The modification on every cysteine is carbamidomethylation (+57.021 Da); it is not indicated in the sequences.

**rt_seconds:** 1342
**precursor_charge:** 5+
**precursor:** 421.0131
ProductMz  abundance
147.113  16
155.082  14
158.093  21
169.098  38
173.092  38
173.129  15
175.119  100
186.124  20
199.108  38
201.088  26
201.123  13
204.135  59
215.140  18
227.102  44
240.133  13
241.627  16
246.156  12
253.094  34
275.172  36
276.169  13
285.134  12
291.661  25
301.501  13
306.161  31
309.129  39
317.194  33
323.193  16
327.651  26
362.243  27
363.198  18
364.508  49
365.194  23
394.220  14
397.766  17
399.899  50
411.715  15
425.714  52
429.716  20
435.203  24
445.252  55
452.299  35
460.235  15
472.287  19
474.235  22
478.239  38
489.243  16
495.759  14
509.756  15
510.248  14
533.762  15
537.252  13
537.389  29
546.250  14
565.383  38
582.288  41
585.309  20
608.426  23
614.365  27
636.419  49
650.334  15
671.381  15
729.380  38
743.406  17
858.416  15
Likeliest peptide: AELEHRNPAQPEFHQAAR
Estimated confidence: very high
Formula: C90H137N31O28; Calculated mass: 2100.0249 Da; From protein: Glutamate dehydrogenase (gdhA, A0ABY6IDF0); Organism: Streptomyces peucetius
Fragment ions:
158.093  y1-NH3
173.092  a2
175.119  y1
201.088  b2
246.156  y2
291.661  y5²⁺
317.194  y3
365.194  y6²⁺
425.714  b7²⁺
429.716  y7²⁺
445.252  y4
474.235  b8²⁺
478.239  y8²⁺
509.756  b9²⁺
533.762  y9-NH3²⁺
537.252  EHRN internal
729.380  y6
858.416  y7

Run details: The sample was taken from Streptomyces peucetius subsp. caesius. Protease used: trypsin. Which instrument and fragmentation? Q Exactive HF and HCD.